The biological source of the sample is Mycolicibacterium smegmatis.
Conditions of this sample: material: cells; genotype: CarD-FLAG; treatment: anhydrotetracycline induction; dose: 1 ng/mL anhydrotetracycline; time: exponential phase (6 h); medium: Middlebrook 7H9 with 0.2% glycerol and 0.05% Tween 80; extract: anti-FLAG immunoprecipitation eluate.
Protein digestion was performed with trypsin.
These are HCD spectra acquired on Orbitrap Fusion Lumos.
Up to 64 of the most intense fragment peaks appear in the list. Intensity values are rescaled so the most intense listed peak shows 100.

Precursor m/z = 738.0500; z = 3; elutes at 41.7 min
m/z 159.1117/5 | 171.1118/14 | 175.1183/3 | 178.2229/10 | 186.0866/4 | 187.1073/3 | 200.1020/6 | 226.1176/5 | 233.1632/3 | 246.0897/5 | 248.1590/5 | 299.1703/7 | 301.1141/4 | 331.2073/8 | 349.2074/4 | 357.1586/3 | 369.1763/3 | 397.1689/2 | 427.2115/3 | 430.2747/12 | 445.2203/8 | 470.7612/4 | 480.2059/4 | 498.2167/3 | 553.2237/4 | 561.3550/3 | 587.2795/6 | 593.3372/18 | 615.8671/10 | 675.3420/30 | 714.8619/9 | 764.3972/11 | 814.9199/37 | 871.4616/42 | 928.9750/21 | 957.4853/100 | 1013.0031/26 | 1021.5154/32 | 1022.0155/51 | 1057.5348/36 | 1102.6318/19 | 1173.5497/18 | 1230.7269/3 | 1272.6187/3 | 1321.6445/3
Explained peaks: 171.1118: b2+ | 175.1183: y1+ | 186.0866: internal QG | 200.1020: internal AQ | 299.1703: b3+ | 301.1141: internal QGD | 331.2073: y3+ | 430.2747: y4+ | 470.7612: b9++ | 587.2795: y11++ | 593.3372: y5+ | 714.8619: y13++ | 764.3972: y14++ | 814.9199: y15++ | 871.4616: y16++ | 928.9750: y17++ | 957.4853: y18++ | 1013.0031: y19-NH3++ | 1021.5154: y19++ | 1022.0155: y19++ iso1 | 1173.5497: y11+ | 1272.6187: y12+
Proposed sequence: VAQGDLTVRVPADN[Ammonia-loss]AEYVGVR
Certainty: 70%
Precursor neutral mass: 2211.128 Da